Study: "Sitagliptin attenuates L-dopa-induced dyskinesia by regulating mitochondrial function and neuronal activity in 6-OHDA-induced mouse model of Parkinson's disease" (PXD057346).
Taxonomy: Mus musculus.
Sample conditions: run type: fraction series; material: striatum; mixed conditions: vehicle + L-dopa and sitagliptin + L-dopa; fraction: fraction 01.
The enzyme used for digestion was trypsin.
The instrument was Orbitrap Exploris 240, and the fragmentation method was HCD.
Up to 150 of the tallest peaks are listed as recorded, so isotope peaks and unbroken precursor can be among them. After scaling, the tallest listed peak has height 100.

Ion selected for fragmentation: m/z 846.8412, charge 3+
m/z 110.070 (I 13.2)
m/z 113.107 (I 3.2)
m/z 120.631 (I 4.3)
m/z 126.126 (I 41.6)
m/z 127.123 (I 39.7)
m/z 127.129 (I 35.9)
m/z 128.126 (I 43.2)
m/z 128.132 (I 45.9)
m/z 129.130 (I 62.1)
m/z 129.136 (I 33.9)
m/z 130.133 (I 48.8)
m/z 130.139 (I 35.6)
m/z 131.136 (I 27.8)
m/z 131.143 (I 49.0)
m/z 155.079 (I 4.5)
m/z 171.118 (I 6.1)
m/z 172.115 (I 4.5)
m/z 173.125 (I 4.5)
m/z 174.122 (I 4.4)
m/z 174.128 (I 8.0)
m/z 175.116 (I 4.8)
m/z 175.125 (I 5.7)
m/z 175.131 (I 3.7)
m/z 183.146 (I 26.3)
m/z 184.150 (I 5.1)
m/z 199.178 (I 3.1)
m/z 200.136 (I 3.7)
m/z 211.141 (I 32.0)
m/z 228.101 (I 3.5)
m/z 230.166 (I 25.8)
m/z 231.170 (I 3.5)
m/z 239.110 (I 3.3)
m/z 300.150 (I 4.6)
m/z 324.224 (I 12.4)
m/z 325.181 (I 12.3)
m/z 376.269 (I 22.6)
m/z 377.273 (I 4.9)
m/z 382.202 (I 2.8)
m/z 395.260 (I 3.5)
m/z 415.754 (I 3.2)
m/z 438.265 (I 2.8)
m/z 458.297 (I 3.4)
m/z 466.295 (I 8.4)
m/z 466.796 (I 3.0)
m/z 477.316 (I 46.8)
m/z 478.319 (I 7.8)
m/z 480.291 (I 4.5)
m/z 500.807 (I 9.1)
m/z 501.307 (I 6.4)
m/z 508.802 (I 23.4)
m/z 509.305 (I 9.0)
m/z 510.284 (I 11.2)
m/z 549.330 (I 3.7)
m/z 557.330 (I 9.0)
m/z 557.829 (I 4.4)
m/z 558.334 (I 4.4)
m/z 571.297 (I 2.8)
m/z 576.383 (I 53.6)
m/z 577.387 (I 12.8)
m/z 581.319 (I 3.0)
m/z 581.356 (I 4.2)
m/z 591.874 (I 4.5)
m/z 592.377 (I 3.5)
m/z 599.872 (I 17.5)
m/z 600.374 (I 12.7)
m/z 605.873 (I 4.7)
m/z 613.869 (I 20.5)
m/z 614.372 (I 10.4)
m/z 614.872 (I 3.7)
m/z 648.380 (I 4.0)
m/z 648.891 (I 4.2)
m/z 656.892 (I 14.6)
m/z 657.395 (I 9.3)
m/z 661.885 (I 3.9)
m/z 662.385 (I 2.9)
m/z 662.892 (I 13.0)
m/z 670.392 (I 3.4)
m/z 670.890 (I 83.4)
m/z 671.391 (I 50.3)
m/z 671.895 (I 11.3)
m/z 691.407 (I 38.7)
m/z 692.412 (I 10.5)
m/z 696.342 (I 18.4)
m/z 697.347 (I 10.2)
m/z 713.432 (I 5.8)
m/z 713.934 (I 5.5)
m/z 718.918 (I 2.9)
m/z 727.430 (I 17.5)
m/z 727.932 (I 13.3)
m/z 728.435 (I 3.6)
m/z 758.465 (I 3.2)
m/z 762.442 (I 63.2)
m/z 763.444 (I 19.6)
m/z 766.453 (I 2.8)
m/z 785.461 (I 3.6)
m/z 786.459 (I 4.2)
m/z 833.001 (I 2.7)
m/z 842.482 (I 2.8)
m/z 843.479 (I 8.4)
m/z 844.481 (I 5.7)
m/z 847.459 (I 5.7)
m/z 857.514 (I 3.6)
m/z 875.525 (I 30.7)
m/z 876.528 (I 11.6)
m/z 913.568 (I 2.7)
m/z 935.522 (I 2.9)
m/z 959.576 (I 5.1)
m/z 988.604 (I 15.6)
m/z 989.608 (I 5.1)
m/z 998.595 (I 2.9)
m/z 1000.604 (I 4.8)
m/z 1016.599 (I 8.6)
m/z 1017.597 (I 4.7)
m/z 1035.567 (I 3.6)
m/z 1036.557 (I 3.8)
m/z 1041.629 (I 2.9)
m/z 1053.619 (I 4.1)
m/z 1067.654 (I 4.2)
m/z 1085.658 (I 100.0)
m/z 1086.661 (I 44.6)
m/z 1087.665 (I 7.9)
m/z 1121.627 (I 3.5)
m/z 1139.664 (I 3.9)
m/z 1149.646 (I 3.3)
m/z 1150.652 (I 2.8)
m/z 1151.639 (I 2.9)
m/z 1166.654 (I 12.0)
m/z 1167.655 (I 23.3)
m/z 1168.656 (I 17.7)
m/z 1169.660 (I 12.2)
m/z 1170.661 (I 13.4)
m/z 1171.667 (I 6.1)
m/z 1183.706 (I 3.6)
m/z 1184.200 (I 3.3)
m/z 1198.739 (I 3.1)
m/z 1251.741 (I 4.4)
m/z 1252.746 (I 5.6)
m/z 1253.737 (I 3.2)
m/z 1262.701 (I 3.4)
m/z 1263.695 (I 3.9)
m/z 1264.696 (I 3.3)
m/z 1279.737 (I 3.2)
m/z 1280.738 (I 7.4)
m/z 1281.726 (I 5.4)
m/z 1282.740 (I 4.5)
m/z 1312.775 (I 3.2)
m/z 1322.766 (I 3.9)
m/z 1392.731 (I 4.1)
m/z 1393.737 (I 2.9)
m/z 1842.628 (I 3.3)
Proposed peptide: no reliable match
Neutral mass: 2537.502 Da